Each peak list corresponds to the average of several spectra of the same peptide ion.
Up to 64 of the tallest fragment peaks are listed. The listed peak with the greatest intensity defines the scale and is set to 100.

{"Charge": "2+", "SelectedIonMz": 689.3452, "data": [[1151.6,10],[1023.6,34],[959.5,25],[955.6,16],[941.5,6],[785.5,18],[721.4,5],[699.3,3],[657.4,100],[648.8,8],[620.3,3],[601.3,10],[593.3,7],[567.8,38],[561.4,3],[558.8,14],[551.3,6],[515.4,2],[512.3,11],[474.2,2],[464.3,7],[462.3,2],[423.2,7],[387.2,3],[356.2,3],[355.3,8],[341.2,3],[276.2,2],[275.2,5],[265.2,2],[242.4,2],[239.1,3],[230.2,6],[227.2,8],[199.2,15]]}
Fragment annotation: 199.2 -> a2 | 227.2 -> b2 | 355.3 -> b3 | 423.2 -> y3 | 464.3 -> a4 | 512.3 -> y8^2+ | 551.3 -> y4 | 593.3 -> b5 | 785.5 -> y6 | 955.6 -> b8 | 1023.6 -> y8 | 1151.6 -> y9
Potential peptides:
  IIQHTSFQEM[Oxidation]K 99%
Modifications: oxidation on M10; Elemental formula: C60H96N16O19S; Calculated mass: 1376.6758 Da; Cleavages seen: 5 of 10; Stretches of unproven order: H4-T5, S6-F7, E9-K11

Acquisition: The analysed material came from Rattus norvegicus. Frag. method: CID. Low-resolution MS/MS; allow 0.5 m/z on fragment masses.